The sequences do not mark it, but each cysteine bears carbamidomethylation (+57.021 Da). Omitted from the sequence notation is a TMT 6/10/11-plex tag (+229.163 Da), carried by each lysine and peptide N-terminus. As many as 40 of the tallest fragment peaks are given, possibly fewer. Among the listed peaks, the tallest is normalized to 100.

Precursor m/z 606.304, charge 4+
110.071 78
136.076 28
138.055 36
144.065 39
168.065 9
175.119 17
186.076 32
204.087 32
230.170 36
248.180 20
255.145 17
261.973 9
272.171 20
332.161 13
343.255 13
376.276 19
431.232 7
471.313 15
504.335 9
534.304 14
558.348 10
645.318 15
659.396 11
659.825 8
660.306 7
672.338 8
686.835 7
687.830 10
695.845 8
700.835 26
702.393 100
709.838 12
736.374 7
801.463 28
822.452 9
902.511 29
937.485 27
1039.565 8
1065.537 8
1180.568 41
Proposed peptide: unknown
Precursor neutral mass: 2421.187 Da

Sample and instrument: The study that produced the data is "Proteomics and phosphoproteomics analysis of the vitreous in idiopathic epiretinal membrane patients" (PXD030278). organism=Homo sapiens. Conditions of this sample: material: vitreous humor. The digestion used trypsin. Instrument: Orbitrap Exploris 480 (fragmentation by HCD).